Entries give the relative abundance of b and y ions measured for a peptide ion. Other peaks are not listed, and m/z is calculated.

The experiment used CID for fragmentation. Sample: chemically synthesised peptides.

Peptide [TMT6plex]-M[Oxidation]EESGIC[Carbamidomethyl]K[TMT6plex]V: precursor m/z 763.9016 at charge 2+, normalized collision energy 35
[377.206, 0.10] <b1>
[475.344, 0.20] <y2>
[506.248, 0.23] <b2>
[575.802, 0.02] <y8++>
[635.375, 0.76] <y3>
[705.362, 0.82] <b8++>
[722.323, 0.49] <b4>
[748.459, 0.19] <y4>
[779.344, 0.07] <b5>
[805.480, 0.34] <y5>
[892.512, 1.00] <y6>
[1021.555, 0.49] <y7>
[1052.459, 0.11] <b7>
[1150.598, 0.35] <y8>

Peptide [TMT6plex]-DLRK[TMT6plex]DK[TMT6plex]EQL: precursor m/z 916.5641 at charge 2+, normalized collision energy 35
[345.197, 0.01] <b1>
[543.837, 0.01] <b5++>
[614.382, 0.03] <b3>
[687.927, 0.06] <y7++>
[722.466, 0.02] <b6++>
[744.469, 1.00] <y8++>
[746.461, 0.22] <y4>
[786.987, 0.11] <b7++>
[851.017, 0.06] <b8++>
[861.488, 0.02] <y5>
[1086.667, 0.18] <b5>
[1218.746, 0.02] <y6>
[1487.931, 0.02] <y8>

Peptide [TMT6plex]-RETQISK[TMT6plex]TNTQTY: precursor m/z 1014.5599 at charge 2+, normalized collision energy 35
[386.271, 0.05] <b1>
[472.772, 0.03] <b6++>
[515.314, 0.04] <b2>
[626.278, 0.05] <y5>
[642.854, 0.05] <y9++>
[651.401, 0.12] <b7++>
[701.925, 0.11] <b8++>
[706.883, 0.03] <y10++>
[727.326, 0.09] <y6>
[744.420, 0.12] <b4>
[758.946, 0.53] <b9++>
[809.470, 0.16] <b10++>
[821.928, 0.01] <y12++>
[857.504, 0.20] <b5>
[873.499, 1.00] <b11++>
[924.023, 0.49] <b12++>
[944.536, 0.09] <b6>
[1084.584, 0.04] <y7>
[1171.616, 0.27] <y8>
[1284.700, 0.07] <y9>
[1301.794, 0.03] <b7>
[1412.758, 0.05] <y10>
[1513.806, 0.07] <y11>
[1516.885, 0.04] <b9>
[1642.849, 0.04] <y12>

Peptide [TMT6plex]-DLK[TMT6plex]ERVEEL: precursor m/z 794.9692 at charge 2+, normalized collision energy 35
[345.197, 0.08] <b1>
[458.281, 0.02] <b2>
[472.794, 0.03] <b4++>
[550.845, 0.16] <b5++>
[566.332, 0.10] <y7++>
[600.379, 0.08] <b6++>
[622.874, 1.00] <y8++>
[645.357, 0.16] <y5>
[664.901, 0.49] <b7++>
[729.422, 0.60] <b8++>
[774.399, 0.09] <y6>
[815.539, 0.03] <b3>
[944.582, 0.12] <b4>
[1131.657, 0.03] <y7>
[1244.741, 0.09] <y8>

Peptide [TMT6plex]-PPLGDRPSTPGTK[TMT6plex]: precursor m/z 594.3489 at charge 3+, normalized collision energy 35
[188.642, 0.04] <y1++>
[316.202, 0.11] <y4++>
[327.223, 0.02] <b1>
[376.276, 0.15] <y1>
[410.242, 0.02] <y6++>
[424.276, 0.04] <b2>
[433.258, 0.87] <b6++>
[458.769, 0.08] <y7++>
[477.323, 0.15] <y2>
[481.785, 0.04] <b7++>
[525.301, 0.11] <b8++>
[534.345, 0.23] <y3>
[536.819, 1.00] <y8++>
[537.360, 0.74] <b3>
[575.825, 0.28] <b9++>
[622.843, 0.06] <y10++>
[624.351, 0.04] <b10++>
[631.398, 0.83] <y4>
[652.862, 0.04] <b11++>
[679.385, 0.04] <y11++>
[703.385, 0.09] <b12++>
[709.408, 0.72] <b5>
[727.912, 0.51] <y12++>
[732.445, 0.09] <y5>
[819.477, 0.04] <y6>
[865.509, 0.04] <b6>
[916.530, 0.45] <y7>
[1072.631, 0.02] <y8>

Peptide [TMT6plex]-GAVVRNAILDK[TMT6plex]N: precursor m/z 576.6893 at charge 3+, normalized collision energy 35
[356.737, 0.02] <b5++>
[358.229, 0.02] <b2>
[457.297, 0.02] <b3>
[490.319, 0.04] <y2>
[505.819, 0.02] <b8++>
[556.366, 1.00] <b4>
[562.361, 0.03] <b9++>
[605.346, 0.01] <y3>
[619.875, 0.15] <b10++>
[718.430, 0.02] <y4>

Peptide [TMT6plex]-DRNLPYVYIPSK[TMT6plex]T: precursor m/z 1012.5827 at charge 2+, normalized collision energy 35
[345.197, 0.18] <b1>
[477.323, 0.02] <y2>
[501.298, 0.02] <b2>
[544.309, 0.02] <b7++>
[564.355, 0.02] <y3>
[600.347, 0.02] <y8++>
[615.341, 0.03] <b3>
[625.840, 0.03] <b8++>
[648.874, 0.01] <y9++>
[661.408, 0.39] <y4>
[682.382, 0.02] <b9++>
[728.425, 0.04] <b4>
[730.909, 0.03] <b10++>
[762.437, 0.01] <y11++>
[774.492, 0.09] <y5>
[825.478, 0.02] <b5>
[840.488, 0.33] <y12++>
[937.556, 0.11] <y6>
[953.054, 1.00] <b12++>
[988.541, 0.06] <b6>
[1036.624, 0.02] <y7>
[1087.610, 0.06] <b7>
[1250.673, 0.08] <b8>
[1296.740, 0.08] <y9>
[1363.757, 0.27] <b9>
[1409.824, 0.03] <y10>
[1460.810, 0.02] <b10>
[1523.867, 0.02] <y11>
[1547.842, 0.01] <b11>
[1679.968, 0.11] <y12>

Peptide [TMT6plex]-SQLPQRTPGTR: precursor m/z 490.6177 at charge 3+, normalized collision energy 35
[175.119, 0.11] <y1>
[215.624, 0.04] <y4++>
[266.148, 0.01] <y5++>
[317.202, 0.05] <b1>
[333.188, 0.04] <y3>
[344.198, 0.02] <y6++>
[408.228, 0.01] <y7++>
[430.241, 0.27] <y4>
[445.261, 0.38] <b2>
[456.754, 0.15] <y8++>
[470.282, 1.00] <b6++>
[513.296, 0.11] <y9++>
[520.806, 0.15] <b7++>
[531.289, 0.21] <y5>
[558.345, 0.51] <b3>
[569.333, 0.02] <b8++>
[577.325, 0.06] <y10++>
[597.843, 0.12] <b9++>
[648.367, 0.46] <b10++>
[655.398, 0.02] <b4>
[687.390, 0.02] <y6>
[783.456, 0.06] <b5>

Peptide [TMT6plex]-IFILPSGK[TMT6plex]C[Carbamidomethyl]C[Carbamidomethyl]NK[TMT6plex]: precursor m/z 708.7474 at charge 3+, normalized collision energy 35
[343.254, 0.49] <b1>
[376.276, 0.22] <y1>
[490.323, 0.57] <b2>
[584.323, 0.10] <y5++>
[603.407, 0.78] <b3>
[612.833, 0.31] <y6++>
[650.349, 0.14] <y3>
[656.349, 0.19] <y7++>
[657.931, 0.22] <b8++>
[704.876, 0.02] <y8++>
[716.491, 0.56] <b4>
[737.946, 0.05] <b9++>
[761.418, 0.58] <y9++>
[810.380, 0.18] <y4>
[813.544, 0.03] <b5>
[817.960, 0.60] <y10++>
[874.983, 0.17] <b11++>
[891.494, 1.00] <y11++>
[900.576, 0.03] <b6>
[957.597, 0.04] <b7>
[1224.659, 0.03] <y6>
[1311.691, 0.02] <y7>
[1408.744, 0.20] <y8>
[1521.828, 0.02] <y9>

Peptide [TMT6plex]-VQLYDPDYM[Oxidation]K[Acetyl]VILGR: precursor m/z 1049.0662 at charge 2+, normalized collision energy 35
[329.239, 0.03] <b1>
[457.297, 0.08] <b2>
[458.309, 0.05] <y4>
[557.377, 0.01] <y5>
[570.381, 0.10] <b3>
[733.445, 0.09] <b4>
[820.416, 0.02] <b11++>
[848.472, 1.00] <b5>
[1037.581, 0.15] <y8>
[1060.551, 0.13] <b7>
[1152.608, 0.01] <y9>
[1223.615, 0.02] <b8>
[1249.661, 0.52] <y10>
[1364.688, 0.04] <y11>
[1527.751, 0.03] <y12>
[1639.824, 0.02] <b11>
[1640.835, 0.01] <y13>
[1752.908, 0.02] <b12>
[1768.894, 0.02] <y14>